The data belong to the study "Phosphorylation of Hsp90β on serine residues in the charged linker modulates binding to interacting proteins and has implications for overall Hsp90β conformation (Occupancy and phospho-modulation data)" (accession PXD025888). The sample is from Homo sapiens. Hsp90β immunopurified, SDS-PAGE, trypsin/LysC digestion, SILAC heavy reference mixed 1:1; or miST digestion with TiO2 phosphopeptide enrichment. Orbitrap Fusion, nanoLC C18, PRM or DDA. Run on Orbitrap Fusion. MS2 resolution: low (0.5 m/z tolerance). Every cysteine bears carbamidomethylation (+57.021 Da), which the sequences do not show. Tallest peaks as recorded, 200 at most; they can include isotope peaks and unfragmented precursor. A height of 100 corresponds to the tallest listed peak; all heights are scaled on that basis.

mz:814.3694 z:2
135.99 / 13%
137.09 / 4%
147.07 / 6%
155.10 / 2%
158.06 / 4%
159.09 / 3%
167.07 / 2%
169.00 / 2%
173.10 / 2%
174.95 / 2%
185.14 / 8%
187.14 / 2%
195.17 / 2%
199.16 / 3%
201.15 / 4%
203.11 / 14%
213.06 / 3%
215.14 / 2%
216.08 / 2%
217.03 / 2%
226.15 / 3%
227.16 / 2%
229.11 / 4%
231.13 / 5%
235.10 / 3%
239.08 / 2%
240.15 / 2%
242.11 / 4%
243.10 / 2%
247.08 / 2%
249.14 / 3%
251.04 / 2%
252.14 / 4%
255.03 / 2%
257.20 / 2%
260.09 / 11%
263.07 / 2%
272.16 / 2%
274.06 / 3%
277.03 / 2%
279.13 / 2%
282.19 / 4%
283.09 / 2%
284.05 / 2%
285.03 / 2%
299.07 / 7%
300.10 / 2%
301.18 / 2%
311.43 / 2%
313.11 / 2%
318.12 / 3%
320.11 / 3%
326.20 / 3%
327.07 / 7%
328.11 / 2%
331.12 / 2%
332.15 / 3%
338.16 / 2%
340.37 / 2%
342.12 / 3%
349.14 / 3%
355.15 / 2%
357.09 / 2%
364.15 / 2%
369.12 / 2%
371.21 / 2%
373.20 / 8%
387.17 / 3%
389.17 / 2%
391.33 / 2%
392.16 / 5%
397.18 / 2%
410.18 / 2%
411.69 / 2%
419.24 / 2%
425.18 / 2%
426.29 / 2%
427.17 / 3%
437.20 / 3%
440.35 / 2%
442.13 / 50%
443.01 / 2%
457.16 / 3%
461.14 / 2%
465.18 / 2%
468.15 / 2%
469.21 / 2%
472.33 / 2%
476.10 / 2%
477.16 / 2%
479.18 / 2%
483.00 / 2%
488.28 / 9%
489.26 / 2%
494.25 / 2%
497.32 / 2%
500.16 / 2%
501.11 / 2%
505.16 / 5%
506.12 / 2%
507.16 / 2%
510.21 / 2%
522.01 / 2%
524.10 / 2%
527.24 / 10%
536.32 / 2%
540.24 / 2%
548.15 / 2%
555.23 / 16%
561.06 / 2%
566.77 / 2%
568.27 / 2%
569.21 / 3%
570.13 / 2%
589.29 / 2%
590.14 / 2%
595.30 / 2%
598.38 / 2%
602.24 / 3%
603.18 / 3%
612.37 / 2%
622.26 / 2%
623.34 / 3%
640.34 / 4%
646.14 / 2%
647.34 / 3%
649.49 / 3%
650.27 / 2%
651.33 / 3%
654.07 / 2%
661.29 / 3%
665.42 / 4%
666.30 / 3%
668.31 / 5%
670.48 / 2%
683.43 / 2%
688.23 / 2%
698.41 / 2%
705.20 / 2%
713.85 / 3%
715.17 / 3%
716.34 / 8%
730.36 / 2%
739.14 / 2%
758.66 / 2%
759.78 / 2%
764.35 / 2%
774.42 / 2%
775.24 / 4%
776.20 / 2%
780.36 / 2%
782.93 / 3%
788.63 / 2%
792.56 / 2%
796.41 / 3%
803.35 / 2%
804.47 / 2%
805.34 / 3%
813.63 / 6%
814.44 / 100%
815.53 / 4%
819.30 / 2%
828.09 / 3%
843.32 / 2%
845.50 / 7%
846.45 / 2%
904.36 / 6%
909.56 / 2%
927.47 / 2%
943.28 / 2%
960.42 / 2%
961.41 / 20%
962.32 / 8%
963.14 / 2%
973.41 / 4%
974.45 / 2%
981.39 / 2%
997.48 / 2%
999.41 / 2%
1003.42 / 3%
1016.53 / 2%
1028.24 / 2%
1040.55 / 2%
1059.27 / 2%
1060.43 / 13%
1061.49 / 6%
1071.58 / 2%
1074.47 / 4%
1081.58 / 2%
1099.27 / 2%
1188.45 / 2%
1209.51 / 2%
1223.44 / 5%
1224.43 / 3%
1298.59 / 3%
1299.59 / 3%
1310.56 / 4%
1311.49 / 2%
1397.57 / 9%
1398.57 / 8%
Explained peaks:
| m/z | ion |
|---|---|
| 185.14 | y1 +R[Label:13C(6)15N(4)] |
| 461.14 | y3 +FE |
| 661.29 | y5 +AE |
| 775.24 | y6 +N |
| 904.36 | y7 +E |
| 961.41 | y8 +G |
| 1060.43 | y9 +V |
| 1223.44 | y10 +Y |
| 1310.56 | y11 +S |
| 1397.57 | y12 +S |
| 231.13 | b2 +MV |
| 318.12 | b3 +S |
| 568.27 | b5 +SY |
| 213.06 | b2-H2O |
| 387.17 | b4-H2O |
| 203.11 | a2 |
| 540.24 | a5 |
| 135.99 | imm. Y |
| 776.20 | y6 isotope |
| 962.32 | y8 isotope |
| 1061.49 | y9 isotope |
| 1224.43 | y10 isotope |
| 1311.49 | y11 isotope |
| 1398.57 | y12 isotope |
Call: MVSSYVGENAEFER[Label:13C(6)15N(4)]
Conf.: 99%
Competing matches: none found
Chemical formula: C63[13C]6H104N14[15N]4O25S; Matched intensity: 19%; Protein match: Succinyl-CoA:3-ketoacid coenzyme A transferase 1, mitochondrial (OXCT1, P55809); Position in protein: 111-124; Protein's organism: Homo sapiens; Residues the ladder does not order: M1-V2, A10-E11, F12-E13